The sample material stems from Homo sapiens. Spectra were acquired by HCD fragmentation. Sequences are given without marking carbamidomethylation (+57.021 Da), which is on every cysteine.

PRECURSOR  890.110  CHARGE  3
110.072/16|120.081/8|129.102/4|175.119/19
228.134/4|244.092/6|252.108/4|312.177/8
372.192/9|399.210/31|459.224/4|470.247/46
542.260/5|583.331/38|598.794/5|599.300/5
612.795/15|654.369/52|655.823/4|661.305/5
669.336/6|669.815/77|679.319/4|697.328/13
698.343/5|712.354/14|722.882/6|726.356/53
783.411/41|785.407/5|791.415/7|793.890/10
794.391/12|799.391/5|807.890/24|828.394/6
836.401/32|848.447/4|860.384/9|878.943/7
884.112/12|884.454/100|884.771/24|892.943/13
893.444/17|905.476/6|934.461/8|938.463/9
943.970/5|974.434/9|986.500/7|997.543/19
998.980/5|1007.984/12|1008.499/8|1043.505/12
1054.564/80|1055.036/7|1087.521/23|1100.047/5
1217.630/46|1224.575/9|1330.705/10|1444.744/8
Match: (pyro)-QFLSTHYNLHNLYGLTEAIASHR
Confidence: 99%
Mods: cyclisation to pyroglutamate on the N-terminus | Chemical formula: C121H178N34O35 | Monoisotopic mass: 2667.3194 Da | Intensity explained: 86% | Order taken from the database: Q1-L3, Y7-N8
Explained peaks: 175.119 y1, 312.177 y2, 399.210 y3, 470.247 y4, 583.331 y5, 654.369 y6, 783.411 y7, 884.454 y8, 997.543 y9, 1054.564 y10, 1217.630 y11, 1330.705 y12, 1444.744 y13, 722.882 y13++, 791.415 y14++, 986.500 y17++, 1055.036 y18++, 372.192 b3, 459.224 b4, 697.328 b6, 974.434 b8, 1087.521 b9, 1224.575 b10, 612.795 b10++, 669.815 b11++, 726.356 b12++, 807.890 b13++, 836.401 b14++, 892.943 b15++, 1007.984 b17++, 1043.505 b18++, 1100.047 b19++, 542.260 b5-H2O, 679.319 b6-H2O, 661.305 b11-NH3++, 934.461 b16-H2O++, 998.980 b17-H2O++, 669.336 a6, 884.112 p-H2O+++, 228.134 internal NL, 252.108 internal HN, 110.072 imm(H), 120.081 imm(F), 893.444 b15++ M+1